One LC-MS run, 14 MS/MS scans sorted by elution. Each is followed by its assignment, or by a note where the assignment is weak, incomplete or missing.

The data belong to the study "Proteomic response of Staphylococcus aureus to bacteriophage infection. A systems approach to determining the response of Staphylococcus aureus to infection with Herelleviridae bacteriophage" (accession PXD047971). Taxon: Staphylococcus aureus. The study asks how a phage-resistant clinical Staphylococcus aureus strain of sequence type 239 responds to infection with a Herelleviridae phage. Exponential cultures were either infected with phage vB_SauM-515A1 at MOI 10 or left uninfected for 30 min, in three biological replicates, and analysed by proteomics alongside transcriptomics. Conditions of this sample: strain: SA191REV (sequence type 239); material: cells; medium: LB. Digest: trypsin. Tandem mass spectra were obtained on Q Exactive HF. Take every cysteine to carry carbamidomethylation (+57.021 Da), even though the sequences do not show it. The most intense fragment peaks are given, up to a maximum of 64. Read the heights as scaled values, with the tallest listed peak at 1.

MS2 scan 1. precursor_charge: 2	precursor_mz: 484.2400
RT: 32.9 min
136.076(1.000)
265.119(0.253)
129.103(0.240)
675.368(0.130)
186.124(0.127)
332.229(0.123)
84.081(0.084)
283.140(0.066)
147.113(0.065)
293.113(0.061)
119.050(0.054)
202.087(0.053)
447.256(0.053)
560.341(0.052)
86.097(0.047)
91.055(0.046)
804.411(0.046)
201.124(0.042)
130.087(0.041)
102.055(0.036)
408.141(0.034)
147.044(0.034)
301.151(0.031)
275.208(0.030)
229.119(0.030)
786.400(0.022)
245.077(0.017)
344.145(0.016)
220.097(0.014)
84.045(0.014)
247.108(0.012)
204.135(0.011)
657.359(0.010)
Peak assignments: 147.11 is y1, 275.21 is y2, 332.23 is y3, 447.26 is y4, 560.34 is y5, 675.37 is y6, 804.41 is y7, 293.11 is b2, 408.14 is b3, 129.10 is y1-H2O, 130.09 is y1-NH3, 657.36 is y6-H2O, 786.40 is y7-H2O, 265.12 is a2, 186.12 is int. GK, 201.12 is int. DL-CO, 229.12 is int. DL, 245.08 is int. ED, 301.15 is int. DGK, 344.15 is int. DLD, 84.05 is E-H2O immonium, 84.08 is K-NH3 immonium, 86.10 is L/I immonium, 102.06 is E immonium, 136.08 is Y immonium
Best candidate: YEDLDGKK
Probability: 0.99
Bonds covered: 7 of 7

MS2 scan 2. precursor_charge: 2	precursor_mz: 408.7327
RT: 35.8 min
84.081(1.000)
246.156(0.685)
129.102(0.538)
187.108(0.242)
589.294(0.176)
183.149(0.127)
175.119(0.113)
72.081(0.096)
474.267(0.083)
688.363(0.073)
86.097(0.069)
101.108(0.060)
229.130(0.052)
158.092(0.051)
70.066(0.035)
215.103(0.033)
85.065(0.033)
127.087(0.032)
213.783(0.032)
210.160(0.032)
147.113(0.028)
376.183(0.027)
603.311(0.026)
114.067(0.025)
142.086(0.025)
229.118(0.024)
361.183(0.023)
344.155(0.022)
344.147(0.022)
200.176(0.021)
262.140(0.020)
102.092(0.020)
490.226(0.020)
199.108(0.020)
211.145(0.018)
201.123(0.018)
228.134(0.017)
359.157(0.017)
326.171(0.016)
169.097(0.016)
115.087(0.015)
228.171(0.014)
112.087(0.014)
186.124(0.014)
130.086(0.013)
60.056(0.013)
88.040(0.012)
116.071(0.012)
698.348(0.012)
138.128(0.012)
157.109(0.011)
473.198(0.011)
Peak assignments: 175.12 is y1, 246.16 is y2, 361.18 is y3, 474.27 is y4, 589.29 is y5, 688.36 is y6, 228.17 is b2, 157.11 is y1-H2O, 158.09 is y1-NH3, 229.13 is y2-NH3, 344.16 is y3-NH3, 210.16 is b2-H2O, 211.15 is b2-NH3, 326.17 is b3-NH3, 101.11 is a1, 200.18 is a2, 344.15 is int. DLD, 72.08 is V immonium, 84.08 is K-NH3 immonium, 86.10 is L/I immonium, 88.04 is D immonium, 112.09 is R-NH3 immonium
Best candidate: KVDLDAR
Probability: 0.99
Bonds covered: 6 of 6

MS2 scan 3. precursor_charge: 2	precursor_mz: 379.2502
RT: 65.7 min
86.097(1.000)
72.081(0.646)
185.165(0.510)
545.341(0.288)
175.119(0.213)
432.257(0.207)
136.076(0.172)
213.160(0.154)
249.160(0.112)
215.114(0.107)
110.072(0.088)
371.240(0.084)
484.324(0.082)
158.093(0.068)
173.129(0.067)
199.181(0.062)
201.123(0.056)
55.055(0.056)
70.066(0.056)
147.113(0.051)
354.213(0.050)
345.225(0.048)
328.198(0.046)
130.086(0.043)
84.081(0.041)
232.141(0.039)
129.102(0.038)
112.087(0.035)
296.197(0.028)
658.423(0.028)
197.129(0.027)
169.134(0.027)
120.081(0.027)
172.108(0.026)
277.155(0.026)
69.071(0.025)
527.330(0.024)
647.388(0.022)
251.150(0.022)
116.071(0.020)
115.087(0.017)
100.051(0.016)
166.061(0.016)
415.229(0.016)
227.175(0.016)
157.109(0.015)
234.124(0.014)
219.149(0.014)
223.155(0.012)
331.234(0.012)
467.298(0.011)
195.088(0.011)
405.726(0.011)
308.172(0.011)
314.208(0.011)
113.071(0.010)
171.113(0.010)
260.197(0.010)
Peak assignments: 175.12 is y1, 232.14 is y2, 345.23 is y3, 432.26 is y4, 545.34 is y5, 658.42 is y6, 213.16 is b2, 157.11 is y1-H2O, 158.09 is y1-NH3, 215.11 is y2-NH3, 328.20 is y3-NH3, 415.23 is y4-NH3, 527.33 is y5-H2O, 185.17 is a2, 171.11 is int. IG, 173.13 is int. LS-CO, 199.18 is int. LL-CO, 201.12 is int. LS, 227.18 is int. LL, 296.20 is int. LLS-H2O, 314.21 is int. LLS, 72.08 is V immonium, 86.10 is L/I immonium, 112.09 is R-NH3 immonium
Best candidate: VLLSIGR
Probability: 0.99
Bonds covered: 6 of 6

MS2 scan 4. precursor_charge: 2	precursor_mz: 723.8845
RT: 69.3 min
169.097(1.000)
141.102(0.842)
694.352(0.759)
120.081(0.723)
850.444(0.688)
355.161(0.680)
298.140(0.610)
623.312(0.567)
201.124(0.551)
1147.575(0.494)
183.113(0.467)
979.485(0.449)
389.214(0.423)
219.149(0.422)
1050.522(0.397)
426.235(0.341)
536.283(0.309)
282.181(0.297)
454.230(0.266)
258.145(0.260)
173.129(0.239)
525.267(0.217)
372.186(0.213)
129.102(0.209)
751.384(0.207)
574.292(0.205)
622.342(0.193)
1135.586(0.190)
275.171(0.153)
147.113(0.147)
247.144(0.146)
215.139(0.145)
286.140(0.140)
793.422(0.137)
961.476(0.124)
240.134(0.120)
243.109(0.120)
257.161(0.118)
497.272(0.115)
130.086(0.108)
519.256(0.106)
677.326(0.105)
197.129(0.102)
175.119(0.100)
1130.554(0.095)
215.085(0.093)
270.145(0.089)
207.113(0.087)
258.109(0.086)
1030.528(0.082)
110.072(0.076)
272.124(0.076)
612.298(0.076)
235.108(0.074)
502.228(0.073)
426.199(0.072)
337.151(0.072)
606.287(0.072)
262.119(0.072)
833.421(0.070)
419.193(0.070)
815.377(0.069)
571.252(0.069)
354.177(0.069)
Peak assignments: 147.11 is y1, 275.17 is y2, 389.21 is y3, 536.28 is y4, 623.31 is y5, 694.35 is y6, 793.42 is y7, 850.44 is y8, 979.49 is y9, 1050.52 is y10, 1147.58 is y11, 574.29 is y11++, 201.12 is b2, 129.10 is y1-H2O, 130.09 is y1-NH3, 257.16 is y2-H2O, 258.15 is y2-NH3, 372.19 is y3-NH3, 519.26 is y4-NH3, 606.29 is y5-NH3, 677.33 is y6-NH3, 833.42 is y8-NH3, 961.48 is y9-H2O, 1130.55 is y11-NH3, 183.11 is b2-H2O, 282.18 is b3-H2O, 173.13 is a2, 141.10 is int. PA-CO, 169.10 is int. PA, 197.13 is int. VP, 207.11 is int. SF-CO, 235.11 is int. SF, 243.11 is int. NQ, 258.11 is int. AEG, 262.12 is int. FN, 286.14 is int. EGV, 298.14 is int. PAE, 355.16 is int. PAEG, 454.23 is int. PAEGV, 525.27 is int. PAEGVA, 120.08 is F immonium
Best candidate: ISVPAEGVASFNQK
Probability: 0.99
Bonds covered: 12 of 13

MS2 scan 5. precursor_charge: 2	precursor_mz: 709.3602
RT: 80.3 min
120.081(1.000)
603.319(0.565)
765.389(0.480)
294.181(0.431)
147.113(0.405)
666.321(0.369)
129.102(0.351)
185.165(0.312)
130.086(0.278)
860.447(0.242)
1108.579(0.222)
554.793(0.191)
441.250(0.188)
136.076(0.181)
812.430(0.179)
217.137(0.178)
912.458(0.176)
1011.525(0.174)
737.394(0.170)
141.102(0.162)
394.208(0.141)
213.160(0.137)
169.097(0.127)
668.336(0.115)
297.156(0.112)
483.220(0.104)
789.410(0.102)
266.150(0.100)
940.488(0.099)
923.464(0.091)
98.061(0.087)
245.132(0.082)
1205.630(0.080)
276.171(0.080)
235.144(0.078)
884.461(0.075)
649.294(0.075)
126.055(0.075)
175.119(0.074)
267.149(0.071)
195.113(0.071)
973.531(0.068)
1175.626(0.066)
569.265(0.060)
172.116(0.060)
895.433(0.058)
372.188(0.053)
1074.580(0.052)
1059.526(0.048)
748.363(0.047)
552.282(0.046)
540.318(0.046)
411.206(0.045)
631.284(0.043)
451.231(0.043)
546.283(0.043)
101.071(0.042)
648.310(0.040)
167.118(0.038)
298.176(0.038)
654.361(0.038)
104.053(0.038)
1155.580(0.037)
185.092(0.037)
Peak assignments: 175.12 is y1, 276.17 is y2, 1155.58 is y10, 245.13 is b2-H2O, 235.14 is a2, 101.07 is Q immonium, 120.08 is F immonium, 136.08 is Y immonium
Best candidate: YVDGYFVQGLTR
Probability: 0.90
Bonds covered: 3 of 11

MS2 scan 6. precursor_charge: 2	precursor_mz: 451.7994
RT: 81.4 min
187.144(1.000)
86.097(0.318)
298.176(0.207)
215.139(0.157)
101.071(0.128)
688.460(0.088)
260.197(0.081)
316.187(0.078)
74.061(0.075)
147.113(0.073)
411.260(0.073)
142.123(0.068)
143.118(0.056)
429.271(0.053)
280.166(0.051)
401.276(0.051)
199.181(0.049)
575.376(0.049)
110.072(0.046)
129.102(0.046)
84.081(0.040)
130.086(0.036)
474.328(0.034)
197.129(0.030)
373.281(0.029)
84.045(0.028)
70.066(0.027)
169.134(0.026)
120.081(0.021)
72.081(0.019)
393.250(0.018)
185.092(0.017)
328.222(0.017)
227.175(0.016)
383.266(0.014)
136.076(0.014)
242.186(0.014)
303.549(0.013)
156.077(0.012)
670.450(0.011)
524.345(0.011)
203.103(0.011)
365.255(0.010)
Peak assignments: 147.11 is y1, 260.20 is y2, 373.28 is y3, 474.33 is y4, 575.38 is y5, 688.46 is y6, 401.28 is y7++, 215.14 is b2, 328.22 is b3, 429.27 is b4, 129.10 is y1-H2O, 130.09 is y1-NH3, 242.19 is y2-H2O, 670.45 is y6-H2O, 197.13 is b2-H2O, 411.26 is b4-H2O, 74.06 is a1, 187.14 is a2, 185.09 is int. TT-H2O, 199.18 is int. IL-CO, 203.10 is int. TT, 227.18 is int. IL, 298.18 is int. LTT-H2O, 316.19 is int. LTT, 84.08 is K-NH3 immonium, 86.10 is L/I immonium
Best candidate: TILTTLIK
Probability: 0.50
Lower-ranked matches: TILTTLLK (prob. 0.50)
These differ only by I and L, which have the same mass.

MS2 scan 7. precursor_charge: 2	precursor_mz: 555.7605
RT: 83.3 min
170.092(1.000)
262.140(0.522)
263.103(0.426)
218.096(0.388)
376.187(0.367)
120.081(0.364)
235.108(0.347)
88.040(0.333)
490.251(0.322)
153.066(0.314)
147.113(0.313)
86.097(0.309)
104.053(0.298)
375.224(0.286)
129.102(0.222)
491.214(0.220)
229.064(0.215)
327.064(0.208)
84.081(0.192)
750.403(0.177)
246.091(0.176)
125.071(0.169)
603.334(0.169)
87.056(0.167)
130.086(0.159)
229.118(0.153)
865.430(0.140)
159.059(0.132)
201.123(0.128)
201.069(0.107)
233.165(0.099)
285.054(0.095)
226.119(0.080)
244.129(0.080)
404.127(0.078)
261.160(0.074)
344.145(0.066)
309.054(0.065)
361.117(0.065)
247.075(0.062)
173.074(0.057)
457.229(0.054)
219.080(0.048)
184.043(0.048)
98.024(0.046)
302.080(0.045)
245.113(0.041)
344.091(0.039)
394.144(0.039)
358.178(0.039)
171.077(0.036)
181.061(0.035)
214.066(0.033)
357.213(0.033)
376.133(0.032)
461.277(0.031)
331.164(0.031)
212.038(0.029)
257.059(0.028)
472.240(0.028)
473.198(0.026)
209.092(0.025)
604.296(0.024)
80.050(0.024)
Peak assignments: 147.11 is y1, 262.14 is y2, 375.22 is y3, 490.25 is y4, 603.33 is y5, 750.40 is y6, 865.43 is y7, 246.09 is b2, 361.12 is b3, 129.10 is y1-H2O, 130.09 is y1-NH3, 244.13 is y2-H2O, 245.11 is y2-NH3, 357.21 is y3-H2O, 472.24 is y4-H2O, 229.06 is b2-NH3, 344.09 is b3-NH3, 87.06 is a1, 218.10 is a2, 201.12 is int. LD-CO, 219.08 is int. MD-CO, 229.12 is int. LD, 233.17 is int. FL-CO, 235.11 is int. DF-CO, 247.08 is int. MD, 261.16 is int. FL, 263.10 is int. DF, 344.15 is int. DID, 376.19 is int. DFL, 394.14 is int. MDF, 457.23 is int. LDID, 491.21 is int. DFLD, 84.08 is K-NH3 immonium, 86.10 is L/I immonium, 88.04 is D immonium, 104.05 is M immonium, 120.08 is F immonium
Best candidate: NMDFLDIDK
Probability: 0.99
Bonds covered: 7 of 8

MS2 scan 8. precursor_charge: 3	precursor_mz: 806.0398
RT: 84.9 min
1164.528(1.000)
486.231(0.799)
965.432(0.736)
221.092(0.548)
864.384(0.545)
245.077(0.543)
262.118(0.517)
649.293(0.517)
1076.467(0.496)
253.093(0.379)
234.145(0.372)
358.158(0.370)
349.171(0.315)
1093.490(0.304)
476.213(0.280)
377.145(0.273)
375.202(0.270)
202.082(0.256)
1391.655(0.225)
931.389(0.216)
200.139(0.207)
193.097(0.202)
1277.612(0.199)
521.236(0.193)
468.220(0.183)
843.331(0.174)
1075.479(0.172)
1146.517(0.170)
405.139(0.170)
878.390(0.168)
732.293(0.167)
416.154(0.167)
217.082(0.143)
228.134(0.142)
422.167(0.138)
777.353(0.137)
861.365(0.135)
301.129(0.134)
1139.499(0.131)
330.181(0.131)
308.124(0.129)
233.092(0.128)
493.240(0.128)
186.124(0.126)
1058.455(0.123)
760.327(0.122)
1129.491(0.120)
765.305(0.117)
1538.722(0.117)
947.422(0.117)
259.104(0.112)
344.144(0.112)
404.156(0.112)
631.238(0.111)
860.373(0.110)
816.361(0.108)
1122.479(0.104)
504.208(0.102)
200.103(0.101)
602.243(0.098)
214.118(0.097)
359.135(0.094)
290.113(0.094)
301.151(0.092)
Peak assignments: 234.15 is y2, 349.17 is y3, 486.23 is y4, 649.29 is y5, 777.35 is y6, 864.38 is y7, 965.43 is y8, 1093.49 is y9, 1164.53 is y10, 1277.61 is y11, 1391.66 is y12, 1538.72 is y13, 221.09 is b2, 308.12 is b3, 422.17 is b4, 521.24 is b5, 765.31 is b7, 878.39 is b8, 1139.50 is b10, 468.22 is y4-H2O, 760.33 is y6-NH3, 947.42 is y8-H2O, 1075.48 is y9-H2O, 1076.47 is y9-NH3, 1146.52 is y10-H2O, 290.11 is b3-H2O, 404.16 is b4-H2O, 405.14 is b4-NH3, 504.21 is b5-NH3, 860.37 is b8-H2O, 861.37 is b8-NH3, 1122.48 is b10-NH3, 193.10 is a2, 493.24 is a5, 186.12 is int. NV-CO, 200.10 is int. AQ, 200.14 is int. NI-CO, 202.08 is int. SN, 214.12 is int. NV, 217.08 is int. DE-CO, 228.13 is int. NI, 245.08 is int. DE, 253.09 is int. HD, 259.10 is int. GSN, 262.12 is int. FN, 301.13 is int. YH, 301.15 is int. SNV, 344.14 is int. VDE, 358.16 is int. DEL, 375.20 is int. LFN, 416.15 is int. YHD
Best candidate: YGSNVDELFNIAQTSQYHDSK
Probability: 0.99
Bonds covered: 17 of 20

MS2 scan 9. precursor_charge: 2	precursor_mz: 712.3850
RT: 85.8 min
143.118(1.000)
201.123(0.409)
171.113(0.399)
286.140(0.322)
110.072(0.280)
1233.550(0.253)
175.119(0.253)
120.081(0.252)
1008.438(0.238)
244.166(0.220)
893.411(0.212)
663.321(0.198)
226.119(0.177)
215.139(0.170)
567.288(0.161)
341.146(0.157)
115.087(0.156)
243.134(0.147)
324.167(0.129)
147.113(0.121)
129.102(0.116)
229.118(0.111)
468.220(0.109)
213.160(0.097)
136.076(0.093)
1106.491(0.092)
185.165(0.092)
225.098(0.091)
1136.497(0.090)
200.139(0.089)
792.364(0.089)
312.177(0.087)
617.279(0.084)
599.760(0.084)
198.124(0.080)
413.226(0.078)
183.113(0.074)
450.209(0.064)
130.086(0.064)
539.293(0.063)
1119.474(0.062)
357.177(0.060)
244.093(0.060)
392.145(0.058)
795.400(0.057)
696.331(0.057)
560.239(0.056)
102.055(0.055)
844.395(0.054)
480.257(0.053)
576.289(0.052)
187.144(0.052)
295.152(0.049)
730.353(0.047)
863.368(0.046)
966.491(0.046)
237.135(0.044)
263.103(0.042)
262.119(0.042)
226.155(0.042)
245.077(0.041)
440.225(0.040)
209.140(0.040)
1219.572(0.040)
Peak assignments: 147.11 is y1, 286.14 is b3, 129.10 is y1-H2O, 130.09 is y1-NH3, 102.06 is E immonium, 110.07 is H immonium
Best candidate: VDAHWELIEAIK
Probability: 0.55
Lower-ranked matches: TVFVM[Oxidation]QLQSNLK (prob. 0.10); another sequence or form (prob. 0.35)
More than one sequence is compatible with the scan.
Apparently also in the isolation window: GLDISGVSHVYNFDIPQDTESYTHR/4 at m/z 713.34, with 171.11 is b2, 175.12 is y1, 312.18 is y2, 413.23 is y3, 576.29 is y4, 663.32 is y5, 792.36 is y6, 893.41 is y7, 1008.44 is y8, 1136.50 is y9, 1233.55 is y10

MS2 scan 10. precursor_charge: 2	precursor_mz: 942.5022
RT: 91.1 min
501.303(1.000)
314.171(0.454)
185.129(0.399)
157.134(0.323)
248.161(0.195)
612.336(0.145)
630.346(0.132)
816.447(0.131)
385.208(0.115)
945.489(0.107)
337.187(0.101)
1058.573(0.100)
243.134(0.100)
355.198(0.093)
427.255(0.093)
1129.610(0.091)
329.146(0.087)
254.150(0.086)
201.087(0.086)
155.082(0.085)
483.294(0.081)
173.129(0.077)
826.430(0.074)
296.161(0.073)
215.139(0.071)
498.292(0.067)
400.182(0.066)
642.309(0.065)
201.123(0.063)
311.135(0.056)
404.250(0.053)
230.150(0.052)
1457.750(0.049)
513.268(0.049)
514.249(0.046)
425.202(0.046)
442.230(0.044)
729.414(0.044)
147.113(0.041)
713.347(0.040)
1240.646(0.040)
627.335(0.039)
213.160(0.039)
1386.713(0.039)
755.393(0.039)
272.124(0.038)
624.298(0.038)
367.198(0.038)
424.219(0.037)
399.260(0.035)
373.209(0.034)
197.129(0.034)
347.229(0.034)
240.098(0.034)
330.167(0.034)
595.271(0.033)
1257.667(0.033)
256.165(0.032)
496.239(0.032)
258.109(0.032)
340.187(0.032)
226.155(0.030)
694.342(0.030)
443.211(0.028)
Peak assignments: 147.11 is y1, 248.16 is y2, 347.23 is y3, 404.25 is y4, 501.30 is y5, 630.35 is y6, 729.41 is y7, 816.45 is y8, 945.49 is y9, 1058.57 is y10, 1129.61 is y11, 1257.67 is y12, 1386.71 is y13, 1457.75 is y14, 185.13 is b2, 314.17 is b3, 427.26 is b4, 498.29 is b5, 627.34 is b6, 755.39 is b7, 826.43 is b8, 230.15 is y2-H2O, 483.29 is y5-H2O, 612.34 is y6-H2O, 1240.65 is y12-NH3, 296.16 is b3-H2O, 157.13 is a2, 399.26 is a4, 155.08 is int. PG, 173.13 is int. VT-CO, 201.09 is int. AE, 201.12 is int. VT, 215.14 is int. IE-CO, 240.10 is int. EQ-H2O, 243.13 is int. IE, 254.15 is int. PGV, 258.11 is int. EQ, 311.14 is int. AEQ-H2O, 329.15 is int. AEQ, 330.17 is int. LES, 355.20 is int. PGVT, 400.18 is int. AEQA, 442.23 is int. IAEQ, 443.21 is int. EIAE
Best candidate: AIEIAEQALESVEPGVTK
Probability: 0.99
Bonds covered: 16 of 17

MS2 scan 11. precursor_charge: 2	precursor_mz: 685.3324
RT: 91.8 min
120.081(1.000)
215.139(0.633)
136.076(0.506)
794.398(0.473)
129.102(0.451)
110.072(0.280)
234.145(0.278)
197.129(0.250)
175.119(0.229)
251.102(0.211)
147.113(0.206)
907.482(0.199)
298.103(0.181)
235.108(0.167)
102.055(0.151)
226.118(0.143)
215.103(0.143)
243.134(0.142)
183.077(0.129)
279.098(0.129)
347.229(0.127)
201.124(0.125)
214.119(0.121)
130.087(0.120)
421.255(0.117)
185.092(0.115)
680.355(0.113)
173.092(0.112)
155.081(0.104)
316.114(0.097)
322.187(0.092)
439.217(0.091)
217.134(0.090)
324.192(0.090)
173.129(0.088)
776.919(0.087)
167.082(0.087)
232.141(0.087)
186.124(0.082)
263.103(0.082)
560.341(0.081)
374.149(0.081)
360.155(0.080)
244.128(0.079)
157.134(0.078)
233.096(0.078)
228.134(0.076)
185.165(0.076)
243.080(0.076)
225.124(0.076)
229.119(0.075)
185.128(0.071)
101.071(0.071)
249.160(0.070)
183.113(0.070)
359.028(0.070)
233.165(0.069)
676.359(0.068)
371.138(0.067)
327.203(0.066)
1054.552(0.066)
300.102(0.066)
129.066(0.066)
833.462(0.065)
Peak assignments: 175.12 is y1, 322.19 is y2, 421.26 is y3, 680.36 is y5, 794.40 is y6, 907.48 is y7, 1054.55 is y8, 316.11 is b3, 183.08 is b2-H2O, 298.10 is b3-H2O, 102.06 is a1, 173.09 is a2, 374.15 is int. NCV, 120.08 is F immonium
Best candidate: EADFINCVVFR
Probability: 0.99
Bonds covered: 7 of 10

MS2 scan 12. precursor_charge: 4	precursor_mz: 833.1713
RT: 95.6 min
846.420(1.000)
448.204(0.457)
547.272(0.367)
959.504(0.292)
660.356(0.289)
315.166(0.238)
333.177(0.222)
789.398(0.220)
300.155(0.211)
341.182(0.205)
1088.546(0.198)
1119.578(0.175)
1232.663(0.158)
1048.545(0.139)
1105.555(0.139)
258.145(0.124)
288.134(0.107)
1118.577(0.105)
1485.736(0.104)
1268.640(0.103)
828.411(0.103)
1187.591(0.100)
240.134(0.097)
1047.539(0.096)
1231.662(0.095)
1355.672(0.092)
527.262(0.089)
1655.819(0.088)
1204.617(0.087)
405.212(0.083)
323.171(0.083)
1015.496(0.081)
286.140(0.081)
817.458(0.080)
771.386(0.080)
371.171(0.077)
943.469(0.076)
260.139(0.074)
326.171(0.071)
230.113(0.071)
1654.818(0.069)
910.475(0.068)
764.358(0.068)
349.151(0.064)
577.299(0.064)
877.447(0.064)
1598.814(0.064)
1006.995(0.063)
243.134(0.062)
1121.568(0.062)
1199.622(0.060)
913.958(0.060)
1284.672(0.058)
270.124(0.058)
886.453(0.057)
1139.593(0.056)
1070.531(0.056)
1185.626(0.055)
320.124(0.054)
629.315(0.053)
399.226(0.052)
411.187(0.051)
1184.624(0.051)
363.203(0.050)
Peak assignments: 333.18 is y3, 448.20 is y4, 547.27 is y5, 660.36 is y6, 789.40 is y7, 846.42 is y8, 959.50 is y9, 1088.55 is y10, 1284.67 is y12, 1485.74 is y15, 1598.81 is y16, 258.15 is b3, 1121.57 is b23++, 315.17 is y3-H2O, 771.39 is y7-H2O, 828.41 is y8-H2O, 1070.53 is y10-H2O, 1105.56 is y22-NH3++, 240.13 is b3-H2O, 341.18 is b4-H2O, 527.26 is b5-H2O, 913.96 is b18-H2O++, 230.11 is int. TAG, 243.13 is int. LE, 260.14 is int. TW-CO, 270.12 is int. TW-H2O, 288.13 is int. TW, 300.16 is int. GLE, 326.17 is int. PVE, 399.23 is int. VEIG, 629.32 is int. PGHSHL
Best candidate: GVTTWTAGLESPGHSHLLGSGPVEIGELVDEGK
Probability: 0.90
Bonds covered: 12 of 32

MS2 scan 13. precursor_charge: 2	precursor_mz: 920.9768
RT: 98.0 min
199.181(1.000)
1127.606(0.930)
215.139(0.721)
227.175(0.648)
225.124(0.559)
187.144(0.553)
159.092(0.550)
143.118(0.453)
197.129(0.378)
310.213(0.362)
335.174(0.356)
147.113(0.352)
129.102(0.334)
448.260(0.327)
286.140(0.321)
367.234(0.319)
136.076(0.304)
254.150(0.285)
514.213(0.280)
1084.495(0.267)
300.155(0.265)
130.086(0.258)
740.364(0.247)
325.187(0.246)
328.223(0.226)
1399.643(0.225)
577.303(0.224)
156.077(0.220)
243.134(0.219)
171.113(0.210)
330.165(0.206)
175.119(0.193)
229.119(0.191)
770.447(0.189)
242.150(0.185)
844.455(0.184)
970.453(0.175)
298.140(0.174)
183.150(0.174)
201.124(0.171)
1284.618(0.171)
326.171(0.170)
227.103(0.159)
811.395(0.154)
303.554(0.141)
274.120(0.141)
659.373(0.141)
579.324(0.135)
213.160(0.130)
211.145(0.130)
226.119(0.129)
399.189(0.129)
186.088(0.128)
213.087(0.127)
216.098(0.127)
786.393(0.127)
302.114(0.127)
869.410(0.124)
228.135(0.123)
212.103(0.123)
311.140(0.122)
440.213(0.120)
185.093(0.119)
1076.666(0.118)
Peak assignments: 147.11 is y1, 659.37 is y6, 844.46 is y8, 1127.61 is y11, 243.13 is b2, 300.16 is b3, 811.40 is b7, 129.10 is y1-H2O, 130.09 is y1-NH3, 225.12 is b2-H2O, 215.14 is a2, 286.14 is int. GID, 159.09 is W immonium
Best candidate: ELGIDWPSVNANLDAVK
Probability: 0.90
Bonds covered: 7 of 16

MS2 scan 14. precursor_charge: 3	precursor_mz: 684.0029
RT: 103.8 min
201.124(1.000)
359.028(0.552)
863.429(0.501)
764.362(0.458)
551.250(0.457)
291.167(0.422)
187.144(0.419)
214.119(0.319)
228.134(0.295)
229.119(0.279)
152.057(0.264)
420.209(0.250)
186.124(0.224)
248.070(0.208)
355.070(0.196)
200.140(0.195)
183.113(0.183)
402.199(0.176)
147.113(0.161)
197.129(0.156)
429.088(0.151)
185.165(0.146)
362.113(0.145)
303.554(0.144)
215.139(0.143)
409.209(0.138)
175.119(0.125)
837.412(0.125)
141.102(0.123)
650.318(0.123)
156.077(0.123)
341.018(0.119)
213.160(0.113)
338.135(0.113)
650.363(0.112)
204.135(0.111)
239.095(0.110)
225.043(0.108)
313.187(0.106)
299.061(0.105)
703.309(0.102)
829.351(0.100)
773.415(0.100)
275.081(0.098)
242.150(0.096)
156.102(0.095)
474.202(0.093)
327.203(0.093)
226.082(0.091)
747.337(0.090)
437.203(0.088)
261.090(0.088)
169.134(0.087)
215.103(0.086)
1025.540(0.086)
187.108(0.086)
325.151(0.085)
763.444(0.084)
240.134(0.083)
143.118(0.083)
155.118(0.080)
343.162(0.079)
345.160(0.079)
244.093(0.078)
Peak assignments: 147.11 is y1, 204.14 is y2, 291.17 is y3, 420.21 is y4, 551.25 is y5, 650.32 is y6, 764.36 is y7, 863.43 is y8, 229.12 is b2, 703.31 is b6, 186.12 is y2-H2O, 187.11 is y2-NH3, 402.20 is y4-H2O, 747.34 is y7-NH3, 829.35 is b8-H2O, 201.12 is a2, 313.19 is int. VNV, 327.20 is int. NIV, 345.16 is int. NVM, 362.11 is int. SCN, 474.20 is int. NVME
Best candidate: DISCNLGSLNIVNVMESGK
Probability: 0.99
Bonds covered: 10 of 18